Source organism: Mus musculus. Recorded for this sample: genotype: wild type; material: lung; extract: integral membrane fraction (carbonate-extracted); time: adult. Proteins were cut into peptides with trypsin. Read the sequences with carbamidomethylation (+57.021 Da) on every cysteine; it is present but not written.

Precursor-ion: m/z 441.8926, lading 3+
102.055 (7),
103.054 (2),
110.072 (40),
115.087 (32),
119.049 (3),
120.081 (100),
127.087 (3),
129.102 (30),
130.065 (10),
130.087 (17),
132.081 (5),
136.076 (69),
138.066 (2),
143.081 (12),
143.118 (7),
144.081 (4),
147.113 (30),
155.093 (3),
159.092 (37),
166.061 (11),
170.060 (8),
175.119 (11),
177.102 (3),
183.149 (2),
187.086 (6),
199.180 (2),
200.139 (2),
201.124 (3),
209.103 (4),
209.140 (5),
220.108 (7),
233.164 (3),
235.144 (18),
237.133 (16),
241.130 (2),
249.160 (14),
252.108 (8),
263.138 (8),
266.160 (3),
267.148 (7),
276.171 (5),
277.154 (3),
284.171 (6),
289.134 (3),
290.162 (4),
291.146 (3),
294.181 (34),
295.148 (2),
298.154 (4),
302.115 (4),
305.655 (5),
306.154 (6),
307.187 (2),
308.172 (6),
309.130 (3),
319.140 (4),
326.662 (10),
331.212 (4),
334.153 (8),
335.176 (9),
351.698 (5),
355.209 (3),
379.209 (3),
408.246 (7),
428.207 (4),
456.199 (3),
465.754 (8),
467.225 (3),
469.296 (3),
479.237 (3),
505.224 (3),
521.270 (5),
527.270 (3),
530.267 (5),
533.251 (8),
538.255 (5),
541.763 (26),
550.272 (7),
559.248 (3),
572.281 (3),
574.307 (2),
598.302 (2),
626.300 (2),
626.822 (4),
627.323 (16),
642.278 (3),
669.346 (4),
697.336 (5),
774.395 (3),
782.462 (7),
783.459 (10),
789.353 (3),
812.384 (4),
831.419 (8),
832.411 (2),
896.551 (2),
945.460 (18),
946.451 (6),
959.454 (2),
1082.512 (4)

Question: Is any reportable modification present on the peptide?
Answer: No, none.

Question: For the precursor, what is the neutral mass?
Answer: Computed: 1322.656 Da. Method: (m/z − 1.00728) × 3.

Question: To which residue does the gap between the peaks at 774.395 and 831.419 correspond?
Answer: The difference is 57.024, which corresponds to glycine (G), residue mass 57.021.

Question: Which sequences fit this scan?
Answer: AAVHNGFWFFK
ID confidence: 99%

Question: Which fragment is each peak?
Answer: 120.08 F immonium, 110.07 H immonium, 159.09 W immonium, 294.18 y2, 115.09 a2, 129.10 y1-H2O, 147.11 y1, 541.76 y8^2, 945.46 y7, 130.09 y1-NH3, 237.13 int. VH, 627.32 y4, 143.08 b2, 334.15 int. FW, 831.42 y6, 252.11 int. HN, 533.25 b6-NH3, 550.27 b6, 308.17 int. AVH, 697.34 b7, 209.14 int. VH-CO, 305.66 y4-NH3^2, 276.17 y2-H2O, 669.35 a7, 319.14 int. NGF, 1082.51 y8, 626.82 y10^2, 456.20 int. HNGF, 309.13 int. HNG, 379.21 b4, 277.15 y2-NH3, 774.40 y5